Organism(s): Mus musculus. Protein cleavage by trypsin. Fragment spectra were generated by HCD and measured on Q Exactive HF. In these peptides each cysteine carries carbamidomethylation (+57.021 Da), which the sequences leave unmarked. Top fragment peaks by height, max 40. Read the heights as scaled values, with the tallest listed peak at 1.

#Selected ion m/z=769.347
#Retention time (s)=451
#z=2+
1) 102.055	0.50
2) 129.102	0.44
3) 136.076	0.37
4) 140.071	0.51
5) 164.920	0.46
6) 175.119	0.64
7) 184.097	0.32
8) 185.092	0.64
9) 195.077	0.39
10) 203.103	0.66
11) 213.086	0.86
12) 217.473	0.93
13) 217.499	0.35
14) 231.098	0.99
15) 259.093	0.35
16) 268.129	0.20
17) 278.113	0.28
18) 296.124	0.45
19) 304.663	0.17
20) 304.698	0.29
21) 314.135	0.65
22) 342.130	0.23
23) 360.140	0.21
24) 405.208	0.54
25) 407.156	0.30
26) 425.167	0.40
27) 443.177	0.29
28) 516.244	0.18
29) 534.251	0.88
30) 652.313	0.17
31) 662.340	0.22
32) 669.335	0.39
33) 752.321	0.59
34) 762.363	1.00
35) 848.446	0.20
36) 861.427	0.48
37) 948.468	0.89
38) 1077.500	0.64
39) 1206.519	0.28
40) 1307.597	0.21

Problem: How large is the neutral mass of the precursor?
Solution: It comes to 1536.679 Da, via (m/z − 1.00728) × 2.

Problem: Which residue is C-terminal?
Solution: Arginine, R.

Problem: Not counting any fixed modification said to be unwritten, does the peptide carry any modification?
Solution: Yes, this peptide has succinylation on K8.

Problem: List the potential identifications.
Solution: ETTEESVK[Succinyl]ETER
Chance of being right: 99%

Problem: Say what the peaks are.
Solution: a1 at 102.06, y1 at 175.12, a2 at 203.10, b2-18 at 213.09, b2 at 231.10, int. EE at 259.09, b3-18 at 314.14, int. TEE-18 at 342.13, int. TEE at 360.14, y3 at 405.21, b4-18 at 443.18, y4-18 at 516.24, y4 at 534.25, y5 at 762.36, y6 at 861.43, y7 at 948.47, y8 at 1077.50, y10 at 1307.60

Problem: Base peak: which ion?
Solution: Ion y5 is the peak at m/z 762.363: the last 5 residues (KETER), charge 1+.

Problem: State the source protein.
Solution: Guanine deaminase (Gda, Q9R111), residues 182 to 193; the same sequence is also encoded elsewhere (other genes: 1).

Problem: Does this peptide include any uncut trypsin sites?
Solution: No site was missed.